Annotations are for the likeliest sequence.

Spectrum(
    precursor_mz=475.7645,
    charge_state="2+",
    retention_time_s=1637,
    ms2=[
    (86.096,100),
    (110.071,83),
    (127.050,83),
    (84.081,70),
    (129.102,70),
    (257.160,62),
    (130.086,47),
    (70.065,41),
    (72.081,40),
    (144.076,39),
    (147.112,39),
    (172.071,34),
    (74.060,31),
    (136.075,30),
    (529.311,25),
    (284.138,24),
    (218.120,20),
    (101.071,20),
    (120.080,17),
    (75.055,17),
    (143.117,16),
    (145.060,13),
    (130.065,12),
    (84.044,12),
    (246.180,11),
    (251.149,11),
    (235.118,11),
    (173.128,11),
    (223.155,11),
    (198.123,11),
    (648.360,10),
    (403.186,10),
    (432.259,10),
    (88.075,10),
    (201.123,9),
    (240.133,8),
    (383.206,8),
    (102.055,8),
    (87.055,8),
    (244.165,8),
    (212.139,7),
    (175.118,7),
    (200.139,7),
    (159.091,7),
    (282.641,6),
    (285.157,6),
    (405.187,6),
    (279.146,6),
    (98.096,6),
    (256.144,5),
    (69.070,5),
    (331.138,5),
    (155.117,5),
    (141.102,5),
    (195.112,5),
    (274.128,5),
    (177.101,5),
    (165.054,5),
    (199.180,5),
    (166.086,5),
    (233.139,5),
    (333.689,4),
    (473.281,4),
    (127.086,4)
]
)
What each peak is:
86.096,L/I immonium
110.071,H immonium
84.081,K-NH3 immonium
129.102,y1-H2O
257.160,a2
130.086,y1-NH3
70.065,P immonium
72.081,V immonium
144.076,a1
147.112,y1
172.071,b1
529.311,y4
284.138,int(PW)
246.180,y2
251.149,int(IH)
235.118,int(HP)
223.155,int(IH-CO)
432.259,y3
383.206,int(PWV)
87.055,N immonium
159.091,W immonium
285.157,b2
405.187,b3-NH3
256.144,int(PW-CO)
333.689,y5++
Leading candidate: (cam)-NIHPWVK - probable
Elemental formula: C45H67N13O10 | Observed mass: 949.514 Da

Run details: Proteins were digested with trypsin. MS/MS fragmentation: HCD.